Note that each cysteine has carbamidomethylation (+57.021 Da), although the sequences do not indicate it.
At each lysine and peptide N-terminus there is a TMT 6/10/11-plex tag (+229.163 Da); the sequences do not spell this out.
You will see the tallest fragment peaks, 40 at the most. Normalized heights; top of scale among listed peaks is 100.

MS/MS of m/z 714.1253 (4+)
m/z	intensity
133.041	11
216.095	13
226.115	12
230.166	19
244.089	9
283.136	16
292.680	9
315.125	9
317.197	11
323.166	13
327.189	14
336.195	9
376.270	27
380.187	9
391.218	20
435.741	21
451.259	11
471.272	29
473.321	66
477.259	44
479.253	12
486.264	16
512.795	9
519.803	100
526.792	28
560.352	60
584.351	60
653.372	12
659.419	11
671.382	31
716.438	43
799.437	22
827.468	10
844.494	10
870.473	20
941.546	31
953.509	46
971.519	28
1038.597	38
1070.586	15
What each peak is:
- 376.27: y1
- 473.32: y2
- 560.35: y3
- 659.42: y4
- 716.44: y5
- 844.49: y6
- 941.55: y7
- 1038.60: y8
- 519.80: y8++
- 317.20: b1
- 471.27: b3
- 584.35: b4
- 671.38: b5
- 799.44: b6
- 870.47: b7
- 971.52: b8
- 1070.59: b9
- 827.47: y6-NH3
- 653.37: b5-H2O
- 953.51: b8-H2O
- 216.10: int. SQ
- 226.12: int. PQ
- 244.09: int. AGD
- 283.14: int. PQG
- 315.13: int. AAGD
- 323.17: int. PPQ
- 380.19: int. PPQG
- 479.25: int. PPQGV
- 133.04: C(cam) immonium
- 230.17: tag ion
Interpretation: SPGLSQATVVTAAGDACPPQGVSPK
Probability: 0.99
Modifications: only the fixed ones
Mass error: -13.5 ppm
Bonds covered: 16 of 24
Organism: Mus musculus
Order taken from the database: P2-G3, V10-C17

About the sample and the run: Source species: Mus musculus. Sample conditions: run type: fraction series; material: striatum; mixed conditions: vehicle + L-dopa and sitagliptin + L-dopa; fraction: fraction 01. The protease here was trypsin. The instrument was Orbitrap Exploris 240, and the fragmentation method was HCD.